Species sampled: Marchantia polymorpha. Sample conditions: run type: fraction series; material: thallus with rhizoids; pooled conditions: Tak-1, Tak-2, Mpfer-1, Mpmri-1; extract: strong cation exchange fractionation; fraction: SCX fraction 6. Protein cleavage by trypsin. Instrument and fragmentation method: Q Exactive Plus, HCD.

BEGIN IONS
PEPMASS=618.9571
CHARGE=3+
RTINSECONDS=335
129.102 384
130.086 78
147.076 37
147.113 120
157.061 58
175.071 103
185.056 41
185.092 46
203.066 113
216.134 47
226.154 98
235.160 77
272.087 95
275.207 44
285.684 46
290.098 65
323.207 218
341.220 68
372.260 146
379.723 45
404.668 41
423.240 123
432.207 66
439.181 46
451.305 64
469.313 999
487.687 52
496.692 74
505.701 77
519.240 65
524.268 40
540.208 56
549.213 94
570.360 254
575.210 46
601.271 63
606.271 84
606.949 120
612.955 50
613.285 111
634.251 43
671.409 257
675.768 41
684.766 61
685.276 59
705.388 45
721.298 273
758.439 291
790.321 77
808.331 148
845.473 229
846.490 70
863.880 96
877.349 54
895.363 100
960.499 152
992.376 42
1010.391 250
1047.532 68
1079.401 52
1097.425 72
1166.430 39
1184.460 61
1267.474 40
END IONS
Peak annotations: y_1 +K at 147.113 | y_2 +K at 275.207 | y_3 +P at 372.260 | y_4 +P at 469.313 | y_4^2 at 235.160 | y_5 +T at 570.360 | y_5^2 at 285.684 | y_6 +T at 671.409 | y_7 +S at 758.439 | y_7^2 at 379.723 | y_8 +S at 845.473 | y_8^2 at 423.240 | y_9 +D at 960.499 | y_10 +S at 1047.532 | y_10^2 at 524.268 | y_17^2 at 863.880 | b_2 +KS at 216.134 | b_4 +SE at 432.207 | b_5 +S at 519.240 | b_6 +S at 606.271 | b_7 +D at 721.298 | b_8 +S at 808.331 | b_8^2 at 404.668 | b_9 +S at 895.363 | b_10 +D at 1010.391 | b_10^2 at 505.701 | b_11 +S at 1097.425 | b_11^2 at 549.213 | b_12 +S at 1184.460 | y_1-H2O at 129.102 | y_1-NH3 at 130.086 | y_4-H2O at 451.305 | b_8-H2O at 790.321 | b_9-H2O at 877.349 | b_9-H2O^2 at 439.181 | b_10-H2O at 992.376 | b_10-H2O^2 at 496.692 | b_11-H2O^2 at 540.208 | b_13-H2O^2 at 634.251 | b_14-H2O^2 at 684.766 | parent-H2O^3 at 612.955 | parent-NH3^3 at 613.285 | internal SS-CO at 147.076 | internal SS-H2O at 157.061 | internal SS at 175.071 | internal SD-H2O at 185.056 | internal SD at 203.066 | internal PK at 226.154 | internal SSD-H2O at 272.087 | internal SSD at 290.098 | internal PPK at 323.207
Proposed sequence: KSSESSDSSDSSTTPPKK, probability 99%
Intensity explained: 90%; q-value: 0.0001; Measured neutral mass: 1853.849 Da; Order not fixed by the main ion series: S3-E4